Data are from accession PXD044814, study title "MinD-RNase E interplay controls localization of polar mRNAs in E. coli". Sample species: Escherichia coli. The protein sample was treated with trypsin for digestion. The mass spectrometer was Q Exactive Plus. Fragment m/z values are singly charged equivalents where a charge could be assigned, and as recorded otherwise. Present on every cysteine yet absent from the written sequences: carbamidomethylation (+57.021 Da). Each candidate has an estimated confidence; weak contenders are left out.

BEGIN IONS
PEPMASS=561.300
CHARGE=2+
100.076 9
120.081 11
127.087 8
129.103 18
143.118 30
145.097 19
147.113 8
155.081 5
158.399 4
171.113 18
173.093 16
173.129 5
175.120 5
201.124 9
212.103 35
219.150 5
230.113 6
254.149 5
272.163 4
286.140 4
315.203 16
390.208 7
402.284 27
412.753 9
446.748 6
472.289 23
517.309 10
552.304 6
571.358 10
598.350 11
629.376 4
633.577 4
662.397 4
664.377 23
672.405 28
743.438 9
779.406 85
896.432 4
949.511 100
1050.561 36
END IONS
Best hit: ATGIDFDVRK (prob. 99%)
Intensity explained: 72%
Cleavages seen: 8 of 9
Source protein: NADH-quinone oxidoreductase subunit C/D (nuoC, Q8XCW9)
Measured neutral mass: 1120.585 Da
Order not shown by the fragments: V8-R9
Fragment assignments:
  949.511 y8
  779.406 y6
  1050.561 y9
  212.103 b3-H2O
  143.118 internal GI-CO
  402.284 y3
  664.377 y5
  145.097 a2
  129.103 y1-H2O
  171.113 internal GI
  173.093 b2
  120.081 immonium F
  517.309 y4
  147.113 y1
  390.208 y6++
  446.748 y7++
  230.113 b3
  155.081 b2-H2O
  286.140 internal GID